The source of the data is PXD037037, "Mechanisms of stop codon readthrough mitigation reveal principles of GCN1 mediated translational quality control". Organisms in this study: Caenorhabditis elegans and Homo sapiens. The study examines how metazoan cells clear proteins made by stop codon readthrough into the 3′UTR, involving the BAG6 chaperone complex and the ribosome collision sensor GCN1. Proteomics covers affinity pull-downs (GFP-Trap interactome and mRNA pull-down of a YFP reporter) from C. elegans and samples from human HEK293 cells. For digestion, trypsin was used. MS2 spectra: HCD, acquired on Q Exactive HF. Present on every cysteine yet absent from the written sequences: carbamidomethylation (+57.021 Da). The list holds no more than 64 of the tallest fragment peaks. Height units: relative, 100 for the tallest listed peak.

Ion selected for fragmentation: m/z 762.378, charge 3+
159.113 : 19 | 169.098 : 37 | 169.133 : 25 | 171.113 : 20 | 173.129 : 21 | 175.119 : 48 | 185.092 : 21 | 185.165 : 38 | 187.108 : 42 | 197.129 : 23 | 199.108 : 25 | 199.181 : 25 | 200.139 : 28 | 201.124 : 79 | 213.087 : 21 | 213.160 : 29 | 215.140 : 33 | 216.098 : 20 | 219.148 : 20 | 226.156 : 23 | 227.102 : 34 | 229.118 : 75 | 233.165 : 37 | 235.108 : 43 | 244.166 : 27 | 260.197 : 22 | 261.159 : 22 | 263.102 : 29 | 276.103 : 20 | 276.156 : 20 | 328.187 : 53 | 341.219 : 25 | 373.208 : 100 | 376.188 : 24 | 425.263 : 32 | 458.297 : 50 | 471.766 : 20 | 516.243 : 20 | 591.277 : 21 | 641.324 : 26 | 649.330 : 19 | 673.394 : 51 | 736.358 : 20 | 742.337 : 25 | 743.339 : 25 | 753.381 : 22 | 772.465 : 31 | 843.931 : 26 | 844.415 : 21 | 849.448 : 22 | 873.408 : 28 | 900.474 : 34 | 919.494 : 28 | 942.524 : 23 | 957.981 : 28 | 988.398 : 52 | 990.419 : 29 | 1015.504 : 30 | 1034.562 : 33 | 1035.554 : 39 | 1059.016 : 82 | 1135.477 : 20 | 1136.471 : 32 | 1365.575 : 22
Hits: {"APSDDLFDRLDTATLNDHLR": "90%"}
PTMs: none; Elemental formula: C97H153N29O35; Theoretical neutral mass: 2284.1084 Da; Share of listed intensity explained: 17%; Cleavages seen: 8 of 19; Protein match: DNA topoisomerase 1 (top-1, O17966); Residues: 608-627; Protein's organism: Caenorhabditis elegans; Stretches of unproven order: A1-P2, F7-N16, H18-L19
Peak annotations: b2 = 169.098; y1 = 175.119; y3 = 425.263; y14^2 = 843.931; b16^2 = 873.408; y15^2 = 900.474; y16^2 = 957.981; y17^2 = 1015.504; y18^2 = 1059.016